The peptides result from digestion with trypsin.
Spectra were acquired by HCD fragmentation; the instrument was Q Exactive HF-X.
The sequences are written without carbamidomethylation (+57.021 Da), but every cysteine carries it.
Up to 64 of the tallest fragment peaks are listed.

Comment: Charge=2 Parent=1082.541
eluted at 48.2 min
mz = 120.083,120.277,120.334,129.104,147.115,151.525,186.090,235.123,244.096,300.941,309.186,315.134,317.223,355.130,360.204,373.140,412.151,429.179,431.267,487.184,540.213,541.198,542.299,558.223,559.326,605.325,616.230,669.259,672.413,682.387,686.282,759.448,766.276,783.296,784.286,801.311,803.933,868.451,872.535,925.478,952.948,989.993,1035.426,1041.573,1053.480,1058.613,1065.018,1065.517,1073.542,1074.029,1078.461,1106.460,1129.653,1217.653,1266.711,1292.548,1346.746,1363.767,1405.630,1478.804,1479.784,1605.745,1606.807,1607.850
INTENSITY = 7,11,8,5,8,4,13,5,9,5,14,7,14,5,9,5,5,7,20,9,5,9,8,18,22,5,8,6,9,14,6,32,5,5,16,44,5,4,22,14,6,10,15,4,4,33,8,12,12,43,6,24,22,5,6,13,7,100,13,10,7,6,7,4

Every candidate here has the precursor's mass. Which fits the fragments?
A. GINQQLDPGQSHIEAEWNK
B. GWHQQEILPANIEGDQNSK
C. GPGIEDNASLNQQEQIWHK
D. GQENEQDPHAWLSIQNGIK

Selected: D, GQENEQDPHAWLSIQNGIK. For the b and y ions, the match counts are 1 for A, 1 for B, 1 for C and 29 for D.

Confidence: 99%
Peaks accounted for:
129.104  y1-H2O
147.115  y1
186.090  b2
235.123  internal PH
244.096  internal EN
315.134  b3
317.223  y3
355.130  internal ENE-H2O
373.140  internal ENE
412.151  b4-NH3
429.179  b4
431.267  y4
487.184  internal NEQD
540.213  b5-H2O
541.198  b5-NH3
542.299  y5-NH3
558.223  b5
559.326  y5
605.325  internal PHAWL
669.259  b6-NH3
672.413  y6
682.387  y12++
686.282  b6
759.448  y7
783.296  b7-H2O
784.286  b7-NH3
801.311  b7
803.933  y14++
868.451  y15++
872.535  y8
925.478  y16++
952.948  b17++
989.993  y17++
1035.426  b9
1058.613  y9
1073.542  parent-H2O++
1074.029  parent-NH3++
1106.460  b10
1129.653  y10
1266.711  y11
1292.548  b11
1346.746  y12-NH3
1363.767  y12
1405.630  b12
1478.804  y13
1605.745  b14